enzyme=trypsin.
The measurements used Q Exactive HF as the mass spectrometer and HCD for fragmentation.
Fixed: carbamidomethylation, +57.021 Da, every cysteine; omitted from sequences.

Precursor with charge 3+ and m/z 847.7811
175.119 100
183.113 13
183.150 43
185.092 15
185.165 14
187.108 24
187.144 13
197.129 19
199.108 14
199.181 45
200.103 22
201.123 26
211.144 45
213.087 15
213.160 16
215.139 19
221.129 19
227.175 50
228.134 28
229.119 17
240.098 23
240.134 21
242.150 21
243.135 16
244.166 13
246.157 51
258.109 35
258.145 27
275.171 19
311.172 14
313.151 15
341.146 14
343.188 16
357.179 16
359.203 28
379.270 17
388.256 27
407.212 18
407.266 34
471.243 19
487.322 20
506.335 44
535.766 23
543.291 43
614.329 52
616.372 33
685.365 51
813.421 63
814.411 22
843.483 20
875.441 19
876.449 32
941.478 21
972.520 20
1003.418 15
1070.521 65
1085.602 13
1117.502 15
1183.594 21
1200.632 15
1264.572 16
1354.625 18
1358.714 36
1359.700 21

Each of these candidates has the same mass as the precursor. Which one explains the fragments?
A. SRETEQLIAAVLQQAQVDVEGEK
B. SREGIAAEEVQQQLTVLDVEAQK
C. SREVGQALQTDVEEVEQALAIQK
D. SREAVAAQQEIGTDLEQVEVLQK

D, peptide SREAVAAQQEIGTDLEQVEVLQK.

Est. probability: 0.99
Annotation: y2 at 275.171 | y3 at 388.256 | y4 at 487.322 | y4++ at 244.166 | y5 at 616.372 | y7 at 843.483 | y8 at 972.520 | y9 at 1085.602 | y10 at 1200.632 | y12 at 1358.714 | b5 at 543.291 | b6 at 614.329 | b7 at 685.365 | b7++ at 343.188 | b8 at 813.421 | b8++ at 407.212 | b9 at 941.478 | b9++ at 471.243 | b10 at 1070.521 | b10++ at 535.766 | b11 at 1183.594 | y2-NH3 at 258.145 | AVA internal at 242.150 | EQV internal at 357.179